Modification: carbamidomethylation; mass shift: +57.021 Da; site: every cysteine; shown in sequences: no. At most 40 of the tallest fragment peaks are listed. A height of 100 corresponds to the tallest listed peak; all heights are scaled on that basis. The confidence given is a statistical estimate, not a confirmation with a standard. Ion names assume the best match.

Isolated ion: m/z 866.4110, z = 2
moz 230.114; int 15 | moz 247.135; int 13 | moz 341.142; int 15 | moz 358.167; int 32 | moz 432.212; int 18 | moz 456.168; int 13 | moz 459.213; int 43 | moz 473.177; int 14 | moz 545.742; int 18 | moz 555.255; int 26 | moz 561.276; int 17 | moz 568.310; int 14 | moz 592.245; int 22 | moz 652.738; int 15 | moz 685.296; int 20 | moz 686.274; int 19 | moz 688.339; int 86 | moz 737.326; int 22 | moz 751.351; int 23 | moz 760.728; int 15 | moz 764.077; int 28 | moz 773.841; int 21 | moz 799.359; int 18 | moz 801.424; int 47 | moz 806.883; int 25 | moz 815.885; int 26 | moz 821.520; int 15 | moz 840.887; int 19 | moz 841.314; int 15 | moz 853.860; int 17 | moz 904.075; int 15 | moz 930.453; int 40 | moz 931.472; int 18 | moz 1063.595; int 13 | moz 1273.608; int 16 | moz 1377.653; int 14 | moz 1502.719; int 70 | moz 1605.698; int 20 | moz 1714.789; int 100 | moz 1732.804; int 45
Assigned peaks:
- y3, 432.212
- y5, 688.339
- y6, 801.424
- y7, 930.453
- y10, 1273.608
- y12, 1502.719
- y13++, 815.885
- b2, 230.114
- b3, 358.167
- b4, 459.213
- y13-H2O++, 806.883
- b3-NH3, 341.142
Assignment: TQQTN(deam)DIELQQEQR
Estimated confidence: 90%
PTMs: deamidation on N5
Theoretical neutral mass: 1730.8071 Da
Error: +0.2 ppm
Share of listed intensity explained: 42%
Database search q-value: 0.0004
Residues whose order the peaks leave open: N5-I7, E12-R14

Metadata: Species of origin: Mus musculus. Recorded for this sample: material: sperm from caudal epididymis; time: 8 weeks old; multiplexed genotypes: Tmem232 knockout and wild type. Proteins were cut into peptides with trypsin. What were the spectra measured on? timsTOF Pro. Note that fragments of known charge are reported as if singly charged.